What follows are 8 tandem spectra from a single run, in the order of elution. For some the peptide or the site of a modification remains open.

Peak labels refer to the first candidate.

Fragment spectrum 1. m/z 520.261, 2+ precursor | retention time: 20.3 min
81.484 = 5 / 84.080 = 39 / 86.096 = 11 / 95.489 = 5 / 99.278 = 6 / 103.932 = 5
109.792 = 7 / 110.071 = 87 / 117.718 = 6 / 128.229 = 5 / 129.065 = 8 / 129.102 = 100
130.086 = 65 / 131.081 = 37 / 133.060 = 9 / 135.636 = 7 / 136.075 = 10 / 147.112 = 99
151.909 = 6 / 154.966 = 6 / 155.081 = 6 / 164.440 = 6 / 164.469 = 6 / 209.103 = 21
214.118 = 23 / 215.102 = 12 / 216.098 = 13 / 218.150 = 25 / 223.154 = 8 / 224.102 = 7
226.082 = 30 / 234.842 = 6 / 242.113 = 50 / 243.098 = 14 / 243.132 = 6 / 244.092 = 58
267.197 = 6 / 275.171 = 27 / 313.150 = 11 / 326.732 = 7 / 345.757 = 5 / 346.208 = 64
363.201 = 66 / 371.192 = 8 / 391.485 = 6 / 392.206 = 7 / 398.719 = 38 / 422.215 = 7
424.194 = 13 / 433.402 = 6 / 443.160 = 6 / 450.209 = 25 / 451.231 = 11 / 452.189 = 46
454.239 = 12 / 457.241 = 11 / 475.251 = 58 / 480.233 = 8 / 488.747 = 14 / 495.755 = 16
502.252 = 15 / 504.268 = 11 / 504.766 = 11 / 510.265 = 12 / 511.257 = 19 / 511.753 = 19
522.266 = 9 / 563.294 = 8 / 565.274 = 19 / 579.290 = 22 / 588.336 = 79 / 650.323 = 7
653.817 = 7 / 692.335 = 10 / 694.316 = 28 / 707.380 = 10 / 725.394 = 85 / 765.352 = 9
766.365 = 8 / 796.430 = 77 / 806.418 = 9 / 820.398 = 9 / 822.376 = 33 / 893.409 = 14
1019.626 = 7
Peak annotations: y1 +K at 147.112, y2 +A at 218.150, y3 +G at 275.171, y4 +A at 346.208, y5 +E at 475.251, y6 +I at 588.336, y7 +H at 725.394, y7^2+ at 363.201, y8 +A at 796.430, y8^2+ at 398.719, b2 +(+27.99)-SQ at 244.092, b4 +AH at 452.189, b5 +I at 565.274, b6 +E at 694.316, b7 +A at 765.352, b8 +G at 822.376, b9 +A at 893.409, y1-18 at 129.102, y1-17 at 130.086, y5-18 at 457.241, y7-18 at 707.380, y9-17^2+ at 454.239, b2-18 at 226.082, a2 at 216.098, a4 at 424.194, precursor-18^2+ at 511.257, precursor-17^2+ at 511.753, AG internal at 129.065, AH internal at 209.103, IE internal at 243.132, IEAG internal at 371.192, AHIE internal at 451.231, immonium K-17 at 84.080, immonium L/I at 86.096, immonium H at 110.071
Candidates:
  (+27.99)-SQAHIEAGAK, probability 55%
  S(+27.99)QAHIEAGAK, probability 30%

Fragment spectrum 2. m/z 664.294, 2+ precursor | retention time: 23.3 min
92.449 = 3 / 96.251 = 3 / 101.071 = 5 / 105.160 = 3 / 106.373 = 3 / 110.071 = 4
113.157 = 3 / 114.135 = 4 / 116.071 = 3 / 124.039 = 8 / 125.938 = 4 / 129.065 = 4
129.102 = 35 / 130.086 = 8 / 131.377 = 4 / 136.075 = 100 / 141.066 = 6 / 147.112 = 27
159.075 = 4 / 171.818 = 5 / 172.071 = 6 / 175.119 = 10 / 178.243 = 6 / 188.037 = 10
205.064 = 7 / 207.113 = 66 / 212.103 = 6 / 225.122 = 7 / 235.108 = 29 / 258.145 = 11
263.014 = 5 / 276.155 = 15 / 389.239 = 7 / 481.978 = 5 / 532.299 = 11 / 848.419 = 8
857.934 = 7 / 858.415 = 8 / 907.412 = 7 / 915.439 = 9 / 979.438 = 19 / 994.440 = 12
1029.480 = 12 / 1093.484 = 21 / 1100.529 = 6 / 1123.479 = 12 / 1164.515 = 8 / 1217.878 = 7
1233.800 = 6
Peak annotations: y1 +K at 147.112, y2 +E at 276.155, y3 +L at 389.239, y4 +E(+14.02) at 532.299, y8 at 979.438, y9 +N at 1093.484, y10 +A at 1164.515, b2 +YA at 235.108, y1-18 at 129.102, y1-17 at 130.086, y2-18 at 258.145, y7-64 at 858.415, y8-64 at 915.439, y9-64 at 1029.480, a2 at 207.113, NG internal at 172.071, immonium Y at 136.075
Candidates:
  YANGNM(+15.99)EE(+14.02)LEK, probability 85%
  YANGNM(+15.99)E(+14.02)ELEK, probability 5%

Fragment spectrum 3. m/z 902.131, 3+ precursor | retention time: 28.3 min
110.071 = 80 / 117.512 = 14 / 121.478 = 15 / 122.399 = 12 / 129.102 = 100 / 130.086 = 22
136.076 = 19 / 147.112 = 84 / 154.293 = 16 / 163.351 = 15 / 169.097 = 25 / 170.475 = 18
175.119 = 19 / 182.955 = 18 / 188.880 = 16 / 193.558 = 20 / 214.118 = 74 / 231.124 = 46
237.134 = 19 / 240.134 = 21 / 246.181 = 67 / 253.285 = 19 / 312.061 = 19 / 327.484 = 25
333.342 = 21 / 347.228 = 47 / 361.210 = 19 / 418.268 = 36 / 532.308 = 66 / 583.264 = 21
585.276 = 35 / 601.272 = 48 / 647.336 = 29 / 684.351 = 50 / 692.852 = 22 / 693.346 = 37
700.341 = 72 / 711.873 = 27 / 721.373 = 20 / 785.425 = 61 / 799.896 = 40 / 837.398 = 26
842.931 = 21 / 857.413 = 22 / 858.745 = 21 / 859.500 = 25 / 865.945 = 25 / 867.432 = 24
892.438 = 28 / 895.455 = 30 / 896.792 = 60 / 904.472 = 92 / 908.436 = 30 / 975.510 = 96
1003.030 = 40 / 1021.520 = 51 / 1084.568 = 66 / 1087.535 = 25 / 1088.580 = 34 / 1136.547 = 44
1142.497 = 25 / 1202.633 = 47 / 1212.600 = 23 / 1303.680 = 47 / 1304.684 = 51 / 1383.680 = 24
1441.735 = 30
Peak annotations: y1 +K at 147.112, y2 +V at 246.181, y3 +T at 347.228, y4 +A at 418.268, y5 +N at 532.308, y6 +D at 647.336, y9 +GSI at 904.472, y10 +A at 975.510, y12 +NL at 1202.633, y13 +T at 1303.680, y19^2+ at 1003.030, b2 +VN at 214.118, b5 +FSH(+15.99) at 601.272, b6 +V at 700.341, b7 +H at 837.398, b8 +A at 908.436, b9 +I at 1021.520, b10 +D at 1136.547, y1-18 at 129.102, y1-17 at 130.086, y14-18^2+ at 711.873, b5-18 at 583.264, b12-18 at 1383.680, b14-18^2+ at 799.896, b16-17^2+ at 892.438, VH internal at 237.134, immonium H at 110.071, y13 M+1 at 1304.684
Candidates:
  VNFSH(+15.99)VHAIDKHTNLAGSIDNATVK, probability 70%

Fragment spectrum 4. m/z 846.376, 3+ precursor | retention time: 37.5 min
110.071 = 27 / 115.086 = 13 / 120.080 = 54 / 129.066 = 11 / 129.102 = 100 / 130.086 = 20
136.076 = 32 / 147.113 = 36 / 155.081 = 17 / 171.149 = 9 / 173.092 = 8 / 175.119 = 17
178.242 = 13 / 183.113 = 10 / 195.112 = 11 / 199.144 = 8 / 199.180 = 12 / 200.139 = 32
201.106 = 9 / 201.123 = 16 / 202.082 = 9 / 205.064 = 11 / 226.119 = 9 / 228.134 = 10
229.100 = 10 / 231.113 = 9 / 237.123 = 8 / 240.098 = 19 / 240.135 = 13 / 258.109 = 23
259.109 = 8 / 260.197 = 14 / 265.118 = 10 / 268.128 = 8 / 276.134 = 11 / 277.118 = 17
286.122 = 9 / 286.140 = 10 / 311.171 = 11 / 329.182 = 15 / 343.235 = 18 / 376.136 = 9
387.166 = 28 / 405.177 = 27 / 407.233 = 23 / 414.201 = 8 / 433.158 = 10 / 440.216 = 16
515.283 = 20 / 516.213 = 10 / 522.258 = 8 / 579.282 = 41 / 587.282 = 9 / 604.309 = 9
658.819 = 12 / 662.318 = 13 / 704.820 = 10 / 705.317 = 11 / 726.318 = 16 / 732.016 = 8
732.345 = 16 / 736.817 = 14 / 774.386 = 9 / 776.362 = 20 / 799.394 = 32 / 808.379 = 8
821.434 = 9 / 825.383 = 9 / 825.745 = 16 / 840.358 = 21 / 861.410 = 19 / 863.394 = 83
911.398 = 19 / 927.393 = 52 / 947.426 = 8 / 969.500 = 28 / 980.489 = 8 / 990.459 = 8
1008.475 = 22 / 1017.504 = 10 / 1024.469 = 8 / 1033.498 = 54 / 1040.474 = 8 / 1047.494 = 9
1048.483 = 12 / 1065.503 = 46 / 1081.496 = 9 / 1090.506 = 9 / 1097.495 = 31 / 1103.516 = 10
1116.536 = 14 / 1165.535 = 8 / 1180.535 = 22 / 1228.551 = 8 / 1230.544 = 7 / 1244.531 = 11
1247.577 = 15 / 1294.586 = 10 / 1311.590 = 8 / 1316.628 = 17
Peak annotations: y1 +K at 147.113, y2 +I at 260.197, y3 +M(+15.99) at 407.233, y4 +D at 522.258, y5 +G at 579.282, y8 +SNM at 911.398, y10 +GL at 1081.496, y11 +M(+31.99) at 1244.531, y13^2+ +PM at 736.817, b2 +AK at 200.139, b3 +E at 329.182, b5 +QF at 604.309, b7 +EQ at 861.410, b8 +F at 1008.475, b9 +G at 1065.503, y1-18 at 129.102, y1-17 at 130.086, y3-64 at 343.235, y5-64 at 515.283, y10-64 at 1017.504, y11-64 at 1180.535, y13-64^2+ at 704.820, b2-17 at 183.113, b3-18 at 311.171, b4-17 at 440.216, b5-17 at 587.282, b8-18 at 990.459, b9-18 at 1047.494, b9-17 at 1048.483, a8 at 980.489, GPM internal at 286.122, EQF-18 internal at 387.166, EQF internal at 405.177, immonium F at 120.080, y13-64^2+ M+1 at 705.317
Candidates:
  AKEQFEQFGPMM(+31.99)GLSNMGDM(+15.99)IK, probability 85%

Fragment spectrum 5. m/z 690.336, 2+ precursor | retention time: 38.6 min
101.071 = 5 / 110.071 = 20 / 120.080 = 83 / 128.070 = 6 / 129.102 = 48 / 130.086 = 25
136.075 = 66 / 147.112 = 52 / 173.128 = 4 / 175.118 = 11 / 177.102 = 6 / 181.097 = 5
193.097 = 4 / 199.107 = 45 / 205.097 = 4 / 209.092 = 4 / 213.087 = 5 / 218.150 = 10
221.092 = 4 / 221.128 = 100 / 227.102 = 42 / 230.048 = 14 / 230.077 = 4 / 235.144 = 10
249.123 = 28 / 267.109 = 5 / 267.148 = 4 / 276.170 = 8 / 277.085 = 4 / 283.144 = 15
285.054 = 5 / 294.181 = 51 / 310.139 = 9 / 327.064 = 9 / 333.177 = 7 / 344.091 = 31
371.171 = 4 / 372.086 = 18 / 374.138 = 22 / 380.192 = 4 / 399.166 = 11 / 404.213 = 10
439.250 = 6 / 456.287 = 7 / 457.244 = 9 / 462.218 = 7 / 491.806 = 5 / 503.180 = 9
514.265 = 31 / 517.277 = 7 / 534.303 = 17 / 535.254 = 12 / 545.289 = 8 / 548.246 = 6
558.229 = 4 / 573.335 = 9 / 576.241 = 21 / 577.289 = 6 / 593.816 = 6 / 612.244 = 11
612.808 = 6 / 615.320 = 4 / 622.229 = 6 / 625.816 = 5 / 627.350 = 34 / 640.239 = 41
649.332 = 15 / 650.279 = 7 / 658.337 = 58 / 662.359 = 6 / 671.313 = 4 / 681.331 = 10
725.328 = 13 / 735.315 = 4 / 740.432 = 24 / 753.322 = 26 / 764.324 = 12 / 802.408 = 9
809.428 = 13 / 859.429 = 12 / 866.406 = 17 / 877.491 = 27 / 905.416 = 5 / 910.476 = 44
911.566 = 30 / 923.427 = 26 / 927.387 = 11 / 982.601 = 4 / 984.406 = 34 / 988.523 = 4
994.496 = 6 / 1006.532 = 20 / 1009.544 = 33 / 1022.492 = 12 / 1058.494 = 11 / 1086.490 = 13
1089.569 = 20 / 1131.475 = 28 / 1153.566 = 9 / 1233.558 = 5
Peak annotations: y1 +K at 147.112, y2 +F at 294.181, y3 +Y at 457.244, y4 +G at 514.265, y5 +L at 627.350, y6 +I at 740.432, y7 +H at 877.491, y7^2+ at 439.250, y8 +E at 1006.532, y9 +M(+15.99) at 1153.566, y9^2+ at 577.289, y10^2+ +A at 612.808, b2 +(+26.02)-EA at 227.102, b3 +M(+15.99) at 374.138, b4 +E at 503.180, b5 +H at 640.239, b6 +I at 753.322, b7 +L at 866.406, b8 +G at 923.427, b8^2+ at 462.218, b9 +Y at 1086.490, b10 +F at 1233.558, y1-18 at 129.102, y1-17 at 130.086, y2-18 at 276.170, y8-18 at 988.523, y9-64 at 1089.569, y9-64^2+ at 545.289, b2-18 at 209.092, b3-64 at 310.139, b5-64 at 576.241, b5-18 at 622.229, b6-18 at 735.315, b7-64 at 802.408, b8-64 at 859.429, b8-18 at 905.416, b9-64 at 1022.492, a1 at 128.070, a2 at 199.107, a5 at 612.244, a6 at 725.328, a9 at 1058.494, precursor-64^2+ at 658.337, precursor-18^2+ at 681.331, GY-28 internal at 193.097, GY internal at 221.092, EH internal at 267.109, M(+15.99)E internal at 277.085, EHI internal at 380.192, immonium H at 110.071, immonium F at 120.080, immonium Y at 136.075
Candidates:
  (+26.02)-EAM(+15.99)EHILGYFK, probability 85%

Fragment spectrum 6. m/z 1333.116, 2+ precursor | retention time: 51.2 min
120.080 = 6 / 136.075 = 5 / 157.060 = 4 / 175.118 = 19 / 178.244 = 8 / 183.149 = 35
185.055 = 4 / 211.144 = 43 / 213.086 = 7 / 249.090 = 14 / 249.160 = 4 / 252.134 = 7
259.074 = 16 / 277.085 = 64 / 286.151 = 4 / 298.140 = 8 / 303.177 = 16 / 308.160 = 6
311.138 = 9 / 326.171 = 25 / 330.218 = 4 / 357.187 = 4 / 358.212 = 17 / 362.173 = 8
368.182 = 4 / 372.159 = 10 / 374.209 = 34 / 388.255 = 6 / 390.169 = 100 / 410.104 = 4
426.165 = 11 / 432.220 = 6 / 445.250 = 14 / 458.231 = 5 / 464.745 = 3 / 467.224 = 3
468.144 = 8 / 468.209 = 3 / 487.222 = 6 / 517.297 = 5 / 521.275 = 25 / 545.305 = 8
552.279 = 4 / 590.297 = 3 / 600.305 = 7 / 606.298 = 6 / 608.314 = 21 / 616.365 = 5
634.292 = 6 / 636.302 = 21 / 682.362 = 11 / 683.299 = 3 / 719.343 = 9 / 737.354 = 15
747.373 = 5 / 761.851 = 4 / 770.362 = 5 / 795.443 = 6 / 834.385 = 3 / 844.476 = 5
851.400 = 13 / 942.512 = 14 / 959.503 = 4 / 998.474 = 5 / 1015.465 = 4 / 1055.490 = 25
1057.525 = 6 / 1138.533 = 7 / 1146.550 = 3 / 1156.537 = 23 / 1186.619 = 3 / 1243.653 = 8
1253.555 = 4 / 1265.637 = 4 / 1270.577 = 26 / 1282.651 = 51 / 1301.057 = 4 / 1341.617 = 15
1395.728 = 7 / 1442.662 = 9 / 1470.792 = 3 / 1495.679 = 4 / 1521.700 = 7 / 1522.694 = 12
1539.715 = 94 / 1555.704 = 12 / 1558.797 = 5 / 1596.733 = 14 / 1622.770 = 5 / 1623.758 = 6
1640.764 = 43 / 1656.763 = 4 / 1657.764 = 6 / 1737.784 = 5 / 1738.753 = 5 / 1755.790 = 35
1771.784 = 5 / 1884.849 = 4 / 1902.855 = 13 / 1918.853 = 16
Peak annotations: none
Candidates: no peptide assigned

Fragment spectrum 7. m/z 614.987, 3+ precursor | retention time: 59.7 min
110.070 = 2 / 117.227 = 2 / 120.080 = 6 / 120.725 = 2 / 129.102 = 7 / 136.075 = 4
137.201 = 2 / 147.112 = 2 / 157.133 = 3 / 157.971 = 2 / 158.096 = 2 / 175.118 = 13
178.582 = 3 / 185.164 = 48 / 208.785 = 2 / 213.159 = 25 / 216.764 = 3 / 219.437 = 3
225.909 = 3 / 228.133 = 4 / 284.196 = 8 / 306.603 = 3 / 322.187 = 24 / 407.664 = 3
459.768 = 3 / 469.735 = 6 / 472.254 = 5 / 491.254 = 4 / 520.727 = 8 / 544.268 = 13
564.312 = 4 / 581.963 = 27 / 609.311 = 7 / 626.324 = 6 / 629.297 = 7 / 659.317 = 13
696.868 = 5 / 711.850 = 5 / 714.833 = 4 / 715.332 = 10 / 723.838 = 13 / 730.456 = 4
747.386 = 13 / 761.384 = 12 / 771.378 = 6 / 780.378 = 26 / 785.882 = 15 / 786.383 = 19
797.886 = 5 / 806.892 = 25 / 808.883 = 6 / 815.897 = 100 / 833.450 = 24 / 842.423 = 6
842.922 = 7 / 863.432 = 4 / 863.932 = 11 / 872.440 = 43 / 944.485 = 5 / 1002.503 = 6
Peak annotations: y1 +R at 175.118, y2 +F at 322.187, y4 +LE at 564.312, y12^2+ at 723.838, y13^2+ +I at 780.378, y14^2+ +A at 815.897, y14^3+ at 544.268, y15^2+ +L at 872.440, y15^3+ at 581.963, b2 +VL at 213.159, b3 +A at 284.196, y9-17 at 1002.503, y12-18^2+ at 714.833, y13-18^2+ at 771.378, y14-18^2+ at 806.892, y15-18^2+ at 863.432, y15-17^2+ at 863.932, a2 at 185.164, precursor-17^3+ at 609.311, immonium F at 120.080
Candidates:
  VLAIELFNAAQALEFR and a calcium ion in place of two protons (+37.947 Da), position not fixed by the fragments, probability 40%

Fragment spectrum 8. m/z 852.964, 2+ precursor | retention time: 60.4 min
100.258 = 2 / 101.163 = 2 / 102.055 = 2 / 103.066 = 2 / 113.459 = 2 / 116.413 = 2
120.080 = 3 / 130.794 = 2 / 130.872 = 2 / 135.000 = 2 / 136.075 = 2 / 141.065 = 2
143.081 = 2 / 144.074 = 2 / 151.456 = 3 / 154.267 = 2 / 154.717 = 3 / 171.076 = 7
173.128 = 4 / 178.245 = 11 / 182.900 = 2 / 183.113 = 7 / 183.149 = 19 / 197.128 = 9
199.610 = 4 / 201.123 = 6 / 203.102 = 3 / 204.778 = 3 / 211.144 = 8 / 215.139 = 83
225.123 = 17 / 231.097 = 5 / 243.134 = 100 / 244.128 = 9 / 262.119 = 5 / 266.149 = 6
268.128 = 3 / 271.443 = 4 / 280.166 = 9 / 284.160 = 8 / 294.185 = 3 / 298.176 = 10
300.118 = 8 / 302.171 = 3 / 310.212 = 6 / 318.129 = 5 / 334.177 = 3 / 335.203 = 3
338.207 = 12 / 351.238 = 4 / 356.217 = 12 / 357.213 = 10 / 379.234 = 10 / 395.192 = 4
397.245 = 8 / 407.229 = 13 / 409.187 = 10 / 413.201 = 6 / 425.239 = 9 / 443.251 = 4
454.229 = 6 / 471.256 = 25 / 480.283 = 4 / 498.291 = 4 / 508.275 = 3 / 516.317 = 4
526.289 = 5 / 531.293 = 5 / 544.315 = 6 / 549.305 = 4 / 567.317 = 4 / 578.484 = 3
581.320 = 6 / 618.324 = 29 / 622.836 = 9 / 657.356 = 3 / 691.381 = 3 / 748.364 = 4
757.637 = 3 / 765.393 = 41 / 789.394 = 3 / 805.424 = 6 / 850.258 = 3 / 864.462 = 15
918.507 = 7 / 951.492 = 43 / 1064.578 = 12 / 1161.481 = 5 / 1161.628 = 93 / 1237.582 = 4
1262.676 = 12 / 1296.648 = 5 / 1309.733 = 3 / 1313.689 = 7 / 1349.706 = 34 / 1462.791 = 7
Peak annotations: y2 +D(-18.01)K at 244.128, y3 +I at 357.213, y4 +N at 471.256, y5 +F at 618.324, y6 +F at 765.393, y7 +V at 864.462, y8 +S at 951.492, y9 +I at 1064.578, y10 +P at 1161.628, y10^2+ at 581.320, y11 +T at 1262.676, y12 +S at 1349.706, y13 +I at 1462.791, b2 +EL at 243.134, b3 +I at 356.217, b4 +S at 443.251, y4-17 at 454.229, y6-17 at 748.364, y11-18^2+ at 622.836, b2-18 at 225.123, b3-18 at 338.207, b4-18 at 425.239, b5-18 at 526.289, a1 at 102.055, a2 at 215.139, IS-28 internal at 173.128, IS-18 internal at 183.113, PI-28 internal at 183.149, IS internal at 201.123, PI internal at 211.144, FN internal at 262.119, PIS-18 internal at 280.166, IST-18 internal at 284.160, PIS internal at 298.176, IST internal at 302.171, SVF internal at 334.177, PISV internal at 397.245, FFN internal at 409.187, PISVF internal at 544.315, PISVFF internal at 691.381, immonium F at 120.080
Candidates:
  ELISTPISVFFNID(-18.01)K, probability 90%

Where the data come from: Organism(s): Prevotella intermedia ATCC 25611 = DSM 20706. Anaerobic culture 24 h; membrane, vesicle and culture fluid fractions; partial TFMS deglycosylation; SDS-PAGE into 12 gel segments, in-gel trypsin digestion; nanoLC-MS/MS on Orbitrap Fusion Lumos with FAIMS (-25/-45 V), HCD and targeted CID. Sample details: strain: ATCC 25611; medium: brain-heart infusion and tryptic soy broth with hemin, vitamin K and cysteine; time: 24 h growth. Proteins were proteolysed with trypsin. Spectrometer: Orbitrap Fusion Lumos.